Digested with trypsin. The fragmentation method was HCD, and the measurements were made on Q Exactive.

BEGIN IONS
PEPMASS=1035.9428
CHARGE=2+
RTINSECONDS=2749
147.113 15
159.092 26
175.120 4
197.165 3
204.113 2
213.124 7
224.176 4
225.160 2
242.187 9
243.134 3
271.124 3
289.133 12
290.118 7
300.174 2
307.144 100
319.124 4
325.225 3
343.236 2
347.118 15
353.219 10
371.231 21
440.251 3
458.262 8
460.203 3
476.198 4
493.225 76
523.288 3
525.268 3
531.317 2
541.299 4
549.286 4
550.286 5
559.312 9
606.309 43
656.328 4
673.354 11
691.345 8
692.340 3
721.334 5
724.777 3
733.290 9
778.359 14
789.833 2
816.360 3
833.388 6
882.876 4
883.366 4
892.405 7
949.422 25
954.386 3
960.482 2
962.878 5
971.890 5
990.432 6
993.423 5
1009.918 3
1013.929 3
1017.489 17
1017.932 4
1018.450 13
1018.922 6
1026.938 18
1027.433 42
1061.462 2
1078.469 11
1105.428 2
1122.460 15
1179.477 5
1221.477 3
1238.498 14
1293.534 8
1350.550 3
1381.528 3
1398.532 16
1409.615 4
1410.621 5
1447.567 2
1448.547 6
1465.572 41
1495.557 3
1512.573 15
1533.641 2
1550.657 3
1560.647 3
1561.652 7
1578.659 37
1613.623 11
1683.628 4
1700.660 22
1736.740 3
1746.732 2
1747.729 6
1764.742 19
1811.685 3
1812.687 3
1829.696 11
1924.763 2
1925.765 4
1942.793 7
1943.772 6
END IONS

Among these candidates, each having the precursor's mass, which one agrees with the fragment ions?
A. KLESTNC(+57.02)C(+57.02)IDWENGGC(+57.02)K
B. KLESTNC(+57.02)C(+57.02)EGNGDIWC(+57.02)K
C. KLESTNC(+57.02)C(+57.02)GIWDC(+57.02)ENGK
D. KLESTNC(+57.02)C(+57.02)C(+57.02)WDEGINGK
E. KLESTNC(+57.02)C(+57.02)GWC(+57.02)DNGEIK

KLESTNC(+57.02)C(+57.02)EGNGDIWC(+57.02)K, listed as B. How many b and y ions match? 22 for A, 36 for B, 19 for C, 19 for D and 20 for E.

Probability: 99%
Fragment assignments: 147.113 is y1 | 159.092 is imm W | 224.176 is b2-H2O | 225.160 is b2-NH3 | 242.187 is b2 | 243.134 is internal LE | 289.133 is y2-H2O | 290.118 is y2-NH3 | 300.174 is internal IW | 307.144 is y2 | 319.124 is internal WC(+57.02)-CO | 343.236 is a3 | 347.118 is internal WC(+57.02) | 353.219 is b3-H2O | 371.231 is b3 | 440.251 is b4-H2O | 458.262 is b4 | 460.203 is internal IWC(+57.02) | 476.198 is y3-NH3 | 493.225 is y3 | 531.317 is a5 | 541.299 is b5-H2O | 559.312 is b5 | 606.309 is y4 | 656.328 is b6-NH3 | 673.354 is b6 | 721.334 is y5 | 724.777 is b13-NH3++ | 733.290 is b13++ | 778.359 is y6 | 789.833 is b14++ | 816.360 is b7-NH3 | 833.388 is b7 | 882.876 is b15++ | 892.405 is y7 | 949.422 is y8 | 954.386 is b16-NH3++ | 962.878 is b16++ | 971.890 is y16++ | 993.423 is b8 | 1026.938 is parent-H2O++ | 1027.433 is parent-NH3++ | 1078.469 is y9 | 1105.428 is b9-NH3 | 1122.460 is b9 | 1179.477 is b10 | 1221.477 is y10-NH3 | 1238.498 is y10 | 1293.534 is b11 | 1350.550 is b12 | 1398.532 is y11 | 1447.567 is b13-H2O | 1448.547 is b13-NH3 | 1465.572 is b13 | 1495.557 is y12-NH3 | 1512.573 is y12 | 1550.657 is a14 | 1560.647 is b14-H2O | 1578.659 is b14 | 1613.623 is y13 | 1683.628 is y14-NH3 | 1700.660 is y14 | 1736.740 is a15 | 1746.732 is b15-H2O | 1747.729 is b15-NH3 | 1764.742 is b15 | 1811.685 is y15-H2O | 1812.687 is y15-NH3 | 1829.696 is y15 | 1924.763 is b16 | 1925.765 is y16-NH3 | 1942.793 is y16